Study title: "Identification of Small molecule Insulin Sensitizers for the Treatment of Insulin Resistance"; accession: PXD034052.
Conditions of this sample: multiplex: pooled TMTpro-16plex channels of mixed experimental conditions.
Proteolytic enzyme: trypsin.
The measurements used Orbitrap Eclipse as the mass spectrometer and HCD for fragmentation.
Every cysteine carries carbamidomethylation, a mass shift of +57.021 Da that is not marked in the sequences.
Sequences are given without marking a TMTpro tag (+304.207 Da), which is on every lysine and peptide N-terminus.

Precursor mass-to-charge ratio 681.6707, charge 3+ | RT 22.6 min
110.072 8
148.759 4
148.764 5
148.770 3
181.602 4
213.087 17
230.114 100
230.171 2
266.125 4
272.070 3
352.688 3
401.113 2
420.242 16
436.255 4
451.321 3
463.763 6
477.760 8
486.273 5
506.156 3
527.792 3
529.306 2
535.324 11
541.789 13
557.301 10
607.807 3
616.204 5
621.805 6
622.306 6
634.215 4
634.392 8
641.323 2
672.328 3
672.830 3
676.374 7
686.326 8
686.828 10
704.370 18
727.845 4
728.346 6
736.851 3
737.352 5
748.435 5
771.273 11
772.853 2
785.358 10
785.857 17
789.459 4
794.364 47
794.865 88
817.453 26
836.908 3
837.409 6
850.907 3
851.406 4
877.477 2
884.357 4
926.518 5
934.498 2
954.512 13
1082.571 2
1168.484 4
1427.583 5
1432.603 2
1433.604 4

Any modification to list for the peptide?
No, nothing to report.

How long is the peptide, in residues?
Number of residues: 14.

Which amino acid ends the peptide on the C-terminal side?
Asparagine, written N.

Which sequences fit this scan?
DHFLHQCETDIIPN (firm)

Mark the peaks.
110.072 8 immonium H
148.759 4 n/a
148.764 5 n/a
148.770 3 n/a
181.602 4 n/a
213.087 17 y2-NH3
230.114 100 y2
230.171 2 n/a
266.125 4 internal HQ
272.070 3 n/a
352.688 3 b3 2+
401.113 2 n/a
420.242 16 b1
436.255 4 n/a
451.321 3 n/a
463.763 6 n/a
477.760 8 b5 2+
486.273 5 n/a
506.156 3 internal CETD
527.792 3 n/a
529.306 2 a2
535.324 11 n/a
541.789 13 b6 2+
557.301 10 b2
607.807 3 n/a
616.204 5 n/a
621.805 6 b7 2+
622.306 6 b7 2+ M+1
634.215 4 n/a
634.392 8 n/a
641.323 2 n/a
672.328 3 n/a
672.830 3 n/a
676.374 7 a3
686.326 8 b8 2+
686.828 10 b8 2+ M+1
704.370 18 b3
727.845 4 b9-H2O 2+
728.346 6 b9-H2O 2+ M+1
736.851 3 b9 2+
737.352 5 b9 2+ M+1
748.435 5 n/a
771.273 11 n/a
772.853 2 n/a
785.358 10 b10-H2O 2+
785.857 17 b10-NH3 2+
789.459 4 a4
794.364 47 b10 2+
794.865 88 b10 2+ M+1
817.453 26 b4
836.908 3 n/a
837.409 6 n/a
850.907 3 b11 2+
851.406 4 b11 2+ M+1
877.477 2 n/a
884.357 4 n/a
926.518 5 a5
934.498 2 n/a
954.512 13 b5
1082.571 2 b6
1168.484 4 n/a
1427.583 5 n/a
1432.603 2 n/a
1433.604 4 n/a

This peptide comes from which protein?
Mitochondrial import inner membrane translocase subunit TIM44 (Timm44, O35857), residues 313 to 326.

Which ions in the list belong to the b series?
b1, b2, b3, b4, b5, b6, b7, b8, b9, b10 and b11.

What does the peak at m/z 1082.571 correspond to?
The peak at m/z 1082.571 is assigned to b6, which represents the first 6 residues (DHFLHQ), charge 1+.

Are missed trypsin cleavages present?
Zero missed sites.